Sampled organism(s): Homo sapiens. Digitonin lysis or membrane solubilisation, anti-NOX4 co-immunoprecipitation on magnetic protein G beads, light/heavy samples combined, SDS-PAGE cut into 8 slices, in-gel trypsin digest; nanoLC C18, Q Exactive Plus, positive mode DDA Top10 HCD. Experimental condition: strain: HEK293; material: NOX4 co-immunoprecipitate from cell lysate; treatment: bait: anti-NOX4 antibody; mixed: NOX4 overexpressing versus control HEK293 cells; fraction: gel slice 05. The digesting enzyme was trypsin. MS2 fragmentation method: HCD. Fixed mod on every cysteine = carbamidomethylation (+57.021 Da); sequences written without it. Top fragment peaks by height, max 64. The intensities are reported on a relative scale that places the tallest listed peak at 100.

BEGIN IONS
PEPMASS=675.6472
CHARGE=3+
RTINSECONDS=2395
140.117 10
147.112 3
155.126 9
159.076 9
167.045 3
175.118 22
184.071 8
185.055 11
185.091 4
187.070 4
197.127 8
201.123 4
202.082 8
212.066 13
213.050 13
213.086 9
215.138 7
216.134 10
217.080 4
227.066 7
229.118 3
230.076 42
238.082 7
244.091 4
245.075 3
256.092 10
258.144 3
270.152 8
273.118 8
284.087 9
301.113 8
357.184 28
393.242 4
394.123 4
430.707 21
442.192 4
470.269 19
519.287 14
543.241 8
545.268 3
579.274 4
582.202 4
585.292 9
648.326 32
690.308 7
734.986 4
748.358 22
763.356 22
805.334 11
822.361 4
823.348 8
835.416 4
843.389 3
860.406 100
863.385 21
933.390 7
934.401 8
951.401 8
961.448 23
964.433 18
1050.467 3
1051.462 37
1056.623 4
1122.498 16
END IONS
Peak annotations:
y1: 175.118
int(PD-CO): 185.091
int(LT-H2O): 197.127
int(PD): 213.086
int(LT): 215.138
int(SK): 216.134
a2: 217.080
b2-H2O: 227.066
int(DQ): 244.091
b2: 245.075
int(KE): 258.144
y7(2+): 430.707
b4-H2O: 442.192
y4: 519.287
b5-H2O: 543.241
y5: 648.326
b6-H2O: 690.308
y6: 763.356
b7-H2O: 805.334
b7: 823.348
y7-NH3: 843.389
y7: 860.406
b8-H2O: 933.390
b8-H2O M+1: 934.401
b8: 951.401
y8: 961.448
Best match: EDSKTFDQLTPDESKER
Confidence in the match: 0.99
Runners-up: n/a
Calculated monoisotopic mass: 2023.9334 Da | Intensity explained: 47% | Bond coverage: 9 of 16 | From protein: Reticulocalbin-1 (RCN1, Q15293) | Location: 67-83 | Taxon: Homo sapiens | Residues whose order the peaks leave open: E1-D2, S3-D7, S14-E16